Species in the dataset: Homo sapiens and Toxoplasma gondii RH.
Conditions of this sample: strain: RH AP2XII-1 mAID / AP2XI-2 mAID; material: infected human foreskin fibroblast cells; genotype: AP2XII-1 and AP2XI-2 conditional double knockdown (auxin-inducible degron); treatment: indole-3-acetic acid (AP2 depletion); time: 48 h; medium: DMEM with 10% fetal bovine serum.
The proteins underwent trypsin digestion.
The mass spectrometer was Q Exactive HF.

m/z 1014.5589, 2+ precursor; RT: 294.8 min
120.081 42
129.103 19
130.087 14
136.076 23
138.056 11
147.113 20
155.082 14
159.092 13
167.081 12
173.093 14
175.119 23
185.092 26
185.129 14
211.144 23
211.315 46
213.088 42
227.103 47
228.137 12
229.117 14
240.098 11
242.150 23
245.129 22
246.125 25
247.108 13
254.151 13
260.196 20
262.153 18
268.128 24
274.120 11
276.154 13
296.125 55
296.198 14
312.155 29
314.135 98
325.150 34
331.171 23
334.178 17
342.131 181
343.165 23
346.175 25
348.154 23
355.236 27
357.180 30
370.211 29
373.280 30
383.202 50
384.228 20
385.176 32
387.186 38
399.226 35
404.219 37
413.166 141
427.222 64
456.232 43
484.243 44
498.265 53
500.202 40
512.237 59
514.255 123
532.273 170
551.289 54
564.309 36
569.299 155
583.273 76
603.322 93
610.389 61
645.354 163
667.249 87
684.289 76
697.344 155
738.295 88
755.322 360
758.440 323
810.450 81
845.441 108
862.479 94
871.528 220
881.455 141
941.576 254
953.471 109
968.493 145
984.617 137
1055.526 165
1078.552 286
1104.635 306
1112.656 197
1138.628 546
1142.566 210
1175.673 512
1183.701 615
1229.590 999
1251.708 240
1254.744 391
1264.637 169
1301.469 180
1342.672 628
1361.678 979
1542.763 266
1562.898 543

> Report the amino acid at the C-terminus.
The residue is lysine (K).

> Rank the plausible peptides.
* EAFPSELAAQLLLLQQEK | near certain, 99%

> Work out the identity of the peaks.
120.081 (immonium F) | 129.103 (y1-H2O+) | 130.087 (y1-NH3+) | 147.113 (y1+) | 173.093 (a2+) | 276.154 (y2+) | 296.125 (int. PSE-H2O) | 314.135 (int. PSE) | 348.154 (b3+) | 355.236 (int. QLL) | 370.211 (int. LQQ) | 387.186 (y3-NH3+) | 404.219 (y3+) | 427.222 (int. PSEL) | 514.255 (y4-H2O+) | 532.273 (y4+) | 645.354 (y5+) | 758.440 (y6+) | 871.528 (y7+) | 984.617 (y8+) | 1112.656 (y9+) | 1183.701 (y10+) | 1254.744 (y11+)

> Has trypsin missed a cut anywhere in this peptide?
None present.

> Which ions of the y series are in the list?
y1, y2, y3, y4, y5, y6, y7, y8, y9, y10 and y11.